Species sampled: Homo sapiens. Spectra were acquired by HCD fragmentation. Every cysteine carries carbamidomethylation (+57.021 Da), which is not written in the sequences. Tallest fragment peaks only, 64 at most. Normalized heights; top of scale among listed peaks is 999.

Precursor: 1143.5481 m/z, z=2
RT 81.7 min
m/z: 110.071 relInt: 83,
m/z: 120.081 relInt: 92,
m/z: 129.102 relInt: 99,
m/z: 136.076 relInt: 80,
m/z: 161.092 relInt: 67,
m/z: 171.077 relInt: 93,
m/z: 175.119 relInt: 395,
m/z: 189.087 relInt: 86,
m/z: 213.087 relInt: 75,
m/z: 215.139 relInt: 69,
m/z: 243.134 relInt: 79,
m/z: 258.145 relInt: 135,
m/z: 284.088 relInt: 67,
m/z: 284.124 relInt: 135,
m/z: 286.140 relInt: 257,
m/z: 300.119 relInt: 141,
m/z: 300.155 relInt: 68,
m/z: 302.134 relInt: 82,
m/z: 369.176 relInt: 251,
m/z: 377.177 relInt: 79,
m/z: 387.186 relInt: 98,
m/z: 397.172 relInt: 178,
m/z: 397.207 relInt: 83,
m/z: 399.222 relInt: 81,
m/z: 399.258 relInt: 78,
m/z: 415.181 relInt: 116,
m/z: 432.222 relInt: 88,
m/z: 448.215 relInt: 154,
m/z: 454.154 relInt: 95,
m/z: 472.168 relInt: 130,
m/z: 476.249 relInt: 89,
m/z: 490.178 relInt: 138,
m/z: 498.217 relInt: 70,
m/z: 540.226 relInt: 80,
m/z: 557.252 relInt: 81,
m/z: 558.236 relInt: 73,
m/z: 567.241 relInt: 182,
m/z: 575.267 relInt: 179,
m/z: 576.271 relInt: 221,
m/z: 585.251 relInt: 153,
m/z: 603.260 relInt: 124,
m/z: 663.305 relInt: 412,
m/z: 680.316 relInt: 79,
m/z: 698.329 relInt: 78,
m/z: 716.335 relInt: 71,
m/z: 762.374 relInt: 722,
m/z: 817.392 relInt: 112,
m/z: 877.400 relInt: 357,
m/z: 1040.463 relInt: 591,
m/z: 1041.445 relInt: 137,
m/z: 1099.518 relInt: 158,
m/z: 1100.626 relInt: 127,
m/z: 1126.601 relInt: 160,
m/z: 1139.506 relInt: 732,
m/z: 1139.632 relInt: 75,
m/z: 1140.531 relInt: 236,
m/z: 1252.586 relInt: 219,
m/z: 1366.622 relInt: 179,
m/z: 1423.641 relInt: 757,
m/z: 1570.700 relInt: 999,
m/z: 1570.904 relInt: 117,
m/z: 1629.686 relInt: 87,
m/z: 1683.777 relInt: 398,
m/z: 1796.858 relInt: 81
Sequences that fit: {"STEN[Deamidated]GIIFGNIVYDVSGAASDR": "99%"}
Elemental formula: C98H152N26O37
Calculated monoisotopic mass: 2285.0812 Da
Matched intensity: 43%
Cleavages seen: 11 of 21
Protein match: Coatomer subunit beta (COPB1, P53618)
Position in protein: 793-814
Taxon: Homo sapiens
Observed mass: 2285.082 Da
Matched peaks:
762.37  y8
1040.46  y10
663.31  y7
175.12  y1
877.40  y9
286.14  internal N[Deamidated]GI
576.27  y6
575.27  a6
448.22  y4
585.25  b6-H2O
300.12  b3-H2O
490.18  b5
284.12  internal DVS-H2O
472.17  b5-H2O
603.26  b6
415.18  internal EN[Deamidated]GI
171.08  b2-H2O
120.08  Imm-F
432.22  internal IFGN
189.09  b2
302.13  internal DVS
399.22  internal N[Deamidated]GII
136.08  Imm-Y
377.18  y3
698.33  b7-H2O
161.09  a2